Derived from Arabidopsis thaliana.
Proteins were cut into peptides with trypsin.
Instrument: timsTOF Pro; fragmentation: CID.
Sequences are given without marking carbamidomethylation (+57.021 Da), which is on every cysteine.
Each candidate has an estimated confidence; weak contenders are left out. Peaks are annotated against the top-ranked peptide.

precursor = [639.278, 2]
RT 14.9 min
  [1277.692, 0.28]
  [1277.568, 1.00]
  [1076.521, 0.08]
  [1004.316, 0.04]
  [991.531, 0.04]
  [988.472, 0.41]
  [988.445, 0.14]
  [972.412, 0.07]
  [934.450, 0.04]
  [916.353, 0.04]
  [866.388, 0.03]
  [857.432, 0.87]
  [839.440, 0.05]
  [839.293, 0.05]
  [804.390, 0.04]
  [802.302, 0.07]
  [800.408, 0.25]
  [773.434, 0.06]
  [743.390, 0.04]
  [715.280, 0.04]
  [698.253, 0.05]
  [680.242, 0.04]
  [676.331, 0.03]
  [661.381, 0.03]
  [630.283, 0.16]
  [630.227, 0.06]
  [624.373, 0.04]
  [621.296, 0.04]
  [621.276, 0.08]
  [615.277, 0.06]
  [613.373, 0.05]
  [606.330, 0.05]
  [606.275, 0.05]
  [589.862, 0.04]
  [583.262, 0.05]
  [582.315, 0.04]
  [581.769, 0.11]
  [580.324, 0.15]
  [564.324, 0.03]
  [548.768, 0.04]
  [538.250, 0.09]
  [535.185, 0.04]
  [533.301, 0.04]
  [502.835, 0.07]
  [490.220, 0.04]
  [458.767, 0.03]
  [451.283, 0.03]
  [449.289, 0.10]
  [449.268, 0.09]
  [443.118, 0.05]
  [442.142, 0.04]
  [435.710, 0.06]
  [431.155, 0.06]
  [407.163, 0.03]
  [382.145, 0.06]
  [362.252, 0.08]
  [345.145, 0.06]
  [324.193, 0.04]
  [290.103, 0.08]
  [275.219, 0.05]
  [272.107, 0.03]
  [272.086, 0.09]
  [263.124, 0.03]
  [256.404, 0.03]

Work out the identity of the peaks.
y4 (449.268), y5 +M (580.324), y6 +Y (743.390), y7 +G (800.408), y8 +G (857.432), y9 +M (988.472), y10++ +S (538.250), y11++ +S (581.769), b3 +DSS (290.103), b6 +MGG (535.185), b7 +Y (698.253), b3-H2O (272.086), b7-H2O (680.242), precursor-H2O++ (630.283), precursor (1277.568)

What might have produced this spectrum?
DSSMGGYMSSKK [almost certain, 99%]